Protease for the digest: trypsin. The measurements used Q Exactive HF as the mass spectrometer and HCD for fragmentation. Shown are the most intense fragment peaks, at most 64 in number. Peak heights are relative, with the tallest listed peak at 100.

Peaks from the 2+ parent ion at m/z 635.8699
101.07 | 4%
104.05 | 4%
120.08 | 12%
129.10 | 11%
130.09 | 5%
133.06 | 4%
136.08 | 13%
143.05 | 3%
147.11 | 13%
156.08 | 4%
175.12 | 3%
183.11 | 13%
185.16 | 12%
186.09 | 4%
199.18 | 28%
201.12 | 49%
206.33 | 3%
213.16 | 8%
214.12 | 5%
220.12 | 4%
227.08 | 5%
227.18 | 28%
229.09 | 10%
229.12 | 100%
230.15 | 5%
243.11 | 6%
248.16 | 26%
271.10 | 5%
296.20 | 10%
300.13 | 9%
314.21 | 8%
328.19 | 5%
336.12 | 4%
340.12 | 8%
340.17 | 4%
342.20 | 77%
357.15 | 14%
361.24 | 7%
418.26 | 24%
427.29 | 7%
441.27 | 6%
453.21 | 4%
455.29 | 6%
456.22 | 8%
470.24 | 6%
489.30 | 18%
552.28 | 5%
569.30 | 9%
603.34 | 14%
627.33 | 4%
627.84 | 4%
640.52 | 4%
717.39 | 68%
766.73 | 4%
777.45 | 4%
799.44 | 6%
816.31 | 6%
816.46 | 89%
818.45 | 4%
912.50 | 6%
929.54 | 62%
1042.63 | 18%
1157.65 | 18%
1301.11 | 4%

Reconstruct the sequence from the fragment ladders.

A precursor at m/z 635.8699 with charge 2+ means a neutral mass of 1269.725 Da.

y series, read from the C-terminus, beginning at water plus a proton (19.018):
y1 147.11: +128.09 = K
y2 248.16: +101.05 = T
y3 361.24: +113.08 = L/I
y4 418.26: +57.02 = G
y5 489.30: +71.04 = A
y6 603.34: +114.04 = N
y7 717.39: +114.05 = N
y8 816.46: +99.07 = V
y9 929.54: +113.08 = L/I
y10 1042.63: +113.09 = L/I
y11 1157.65: +115.02 = D
Interval from the last y ion to the full peptide (MH+): 113.08 = L/I

The b ions, taken from the N-terminus, build up from a proton (1.007):
b2 229.12: +228.11 = possibly D + L/I, or E + V, or M + P
b3 342.20: +113.08 = L/I
b4 455.29: +113.09 = L/I

The peptide in the match is IDILVNNAGITK, at 1269.729 Da by calculation. Telling L from I takes more than these masses.

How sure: 0.99
Identified fragments:
147.11 y1+
248.16 y2+
361.24 y3+
418.26 y4+
489.30 y5+
603.34 y6+
717.39 y7+
816.46 y8+
929.54 y9+
1042.63 y10+
1157.65 y11+
229.12 b2+
342.20 b3+
455.29 b4+
129.10 y1-H2O+
130.09 y1-NH3+
230.15 y2-H2O+
799.44 y8-NH3+
201.12 a2+
314.21 a3+
427.29 a4+
185.16 int(LV-CO)
186.09 int(NA)
199.18 int(IL-CO)
213.16 int(LV)
214.12 int(VN)
227.18 int(IL)
229.09 int(NN)
243.11 int(NAG)
300.13 int(NNA)
357.15 int(NNAG)
441.27 int(DILV)